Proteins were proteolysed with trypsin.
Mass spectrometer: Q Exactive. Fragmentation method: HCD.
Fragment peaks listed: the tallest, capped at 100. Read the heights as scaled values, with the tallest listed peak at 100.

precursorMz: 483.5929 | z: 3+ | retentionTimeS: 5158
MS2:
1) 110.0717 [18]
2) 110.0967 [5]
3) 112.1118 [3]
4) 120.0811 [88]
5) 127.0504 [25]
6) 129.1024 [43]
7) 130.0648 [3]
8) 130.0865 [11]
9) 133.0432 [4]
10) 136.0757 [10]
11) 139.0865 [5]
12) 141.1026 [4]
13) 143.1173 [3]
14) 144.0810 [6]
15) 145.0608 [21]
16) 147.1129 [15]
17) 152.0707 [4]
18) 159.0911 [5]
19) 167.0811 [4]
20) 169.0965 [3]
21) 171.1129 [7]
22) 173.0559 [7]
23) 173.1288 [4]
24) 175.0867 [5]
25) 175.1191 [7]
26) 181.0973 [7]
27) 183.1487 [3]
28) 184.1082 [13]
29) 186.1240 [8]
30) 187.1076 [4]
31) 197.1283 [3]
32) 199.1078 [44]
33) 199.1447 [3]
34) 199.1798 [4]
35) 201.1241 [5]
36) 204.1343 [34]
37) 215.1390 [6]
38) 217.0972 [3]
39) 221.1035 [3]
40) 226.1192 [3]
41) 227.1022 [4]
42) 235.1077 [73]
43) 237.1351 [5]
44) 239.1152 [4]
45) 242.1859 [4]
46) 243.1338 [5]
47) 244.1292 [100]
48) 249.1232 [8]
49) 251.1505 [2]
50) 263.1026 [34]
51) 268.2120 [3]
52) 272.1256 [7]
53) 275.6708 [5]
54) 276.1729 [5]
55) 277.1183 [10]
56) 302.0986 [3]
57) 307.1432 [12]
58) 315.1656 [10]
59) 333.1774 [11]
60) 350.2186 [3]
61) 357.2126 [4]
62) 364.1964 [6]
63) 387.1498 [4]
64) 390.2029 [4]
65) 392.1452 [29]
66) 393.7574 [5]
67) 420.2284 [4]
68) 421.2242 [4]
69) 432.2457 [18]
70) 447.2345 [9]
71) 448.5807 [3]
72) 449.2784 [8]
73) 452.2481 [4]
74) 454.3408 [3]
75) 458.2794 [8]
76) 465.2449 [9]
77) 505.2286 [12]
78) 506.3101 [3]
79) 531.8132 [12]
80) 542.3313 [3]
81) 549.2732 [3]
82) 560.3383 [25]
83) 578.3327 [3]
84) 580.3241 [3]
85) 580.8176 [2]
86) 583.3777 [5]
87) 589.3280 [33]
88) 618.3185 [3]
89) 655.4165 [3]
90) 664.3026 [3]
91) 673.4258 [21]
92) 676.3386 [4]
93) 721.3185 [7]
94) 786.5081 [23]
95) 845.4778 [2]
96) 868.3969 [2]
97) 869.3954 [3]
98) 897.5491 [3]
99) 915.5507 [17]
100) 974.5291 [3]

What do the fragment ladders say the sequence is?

The precursor has m/z 483.5929 and charge 3+, which gives a neutral mass of 1447.757 Da.

y ladder, read from the C-terminal end, beginning with water plus a proton (19.018):
y1 147.1129: +128.0951 = K
y2 204.1343: +57.0214 = G
y3 333.1774: +129.0431 = E
y4 432.2457: +99.0683 = V
y5 560.3383: +128.0926 = K
y6 673.4258: +113.0875 = L/I
y7 786.5081: +113.0823 = L/I
y8 915.5507: +129.0426 = E
Last y ion to whole peptide (MH+): 533.21 = an unresolved gap

For the b series, read from the N-terminus and start from a proton (1.007):
b1 173.0559: +172.0486 = D with the terminal +57.02
b2 272.1256: +99.0697 = V
b3 387.1498: +115.0242 = D

Between the cleavages of b 387.1498 and y 915.5507, by the precursor mass: 147.07 = F

Sequence matched: [+57.0215]-DVDFELIKVEGK (theoretical mass 1447.756 Da). The ladders do not distinguish L from I.

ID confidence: probable, 85%
Peak annotations: 147.1129 y1+; 204.1343 y2+; 333.1774 y3+; 432.2457 y4+; 560.3383 y5+; 673.4258 y6+; 786.5081 y7+; 393.7574 y7++; 915.5507 y8+; 458.2794 y8++; 531.8132 y9++; 589.3280 y10++; 173.0559 b1+; 272.1256 b2+; 387.1498 b3+; 129.1024 y1-H2O+; 130.0865 y1-NH3+; 186.1240 y2-H2O+; 187.1076 y2-NH3+; 315.1656 y3-H2O+; 542.3313 y5-H2O+; 655.4165 y6-H2O+; 897.5491 y8-H2O+; 449.2784 y8-H2O++; 580.3241 y10-H2O++; 580.8176 y10-NH3++; 145.0608 a1+; 244.1292 a2+; 215.1390 int EL-CO; 235.1077 int DF-CO; 242.1859 int IK; 243.1338 int EL; 249.1232 int FE-CO; 263.1026 int DF; 277.1183 int FE; 357.2126 int KVE; 390.2029 int FEL; 392.1452 int DFE; 454.3408 int LIKV; 505.2286 int DFEL; 120.0811 immonium F